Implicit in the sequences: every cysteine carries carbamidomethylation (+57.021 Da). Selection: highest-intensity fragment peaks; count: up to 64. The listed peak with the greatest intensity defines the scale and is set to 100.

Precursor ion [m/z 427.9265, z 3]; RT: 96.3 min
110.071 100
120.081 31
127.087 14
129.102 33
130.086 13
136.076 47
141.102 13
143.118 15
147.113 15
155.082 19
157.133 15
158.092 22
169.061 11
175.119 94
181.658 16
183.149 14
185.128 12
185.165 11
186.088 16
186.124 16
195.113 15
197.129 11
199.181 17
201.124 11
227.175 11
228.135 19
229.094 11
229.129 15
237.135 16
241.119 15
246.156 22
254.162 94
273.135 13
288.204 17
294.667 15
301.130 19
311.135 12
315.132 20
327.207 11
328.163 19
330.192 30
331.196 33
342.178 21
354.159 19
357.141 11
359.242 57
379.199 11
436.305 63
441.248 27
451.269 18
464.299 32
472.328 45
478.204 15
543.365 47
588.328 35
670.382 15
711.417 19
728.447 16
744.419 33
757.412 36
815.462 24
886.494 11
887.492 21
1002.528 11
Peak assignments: y1 175.12, y2 246.16, y3 359.24, y4 472.33, y5 543.37, y7 728.45, b2 228.14, b3 342.18, b4 441.25, y1-NH3 158.09, y2-NH3 229.13, y7-NH3 711.42, internal-NNV 328.16
Best candidate: INNVLGQALLAR (almost certain)
Explained intensity: 27%
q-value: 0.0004
Source protein: Tryptophan synthase beta chain (trpB, P9WFX9)
Taxon: Mycobacterium tuberculosis
Observed mass: 1280.758 Da
Likely also present: RPPIPGSDAAGVHYLR/4 at m/z 427.23, with b2 254.16, y2 288.20, y3 451.27, b4 464.30, y4 588.33, y6 744.42, y8 886.49

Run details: The sample is from Mycobacterium tuberculosis H37Rv. Proteins were digested with trypsin. Analysis was carried out on Orbitrap Eclipse.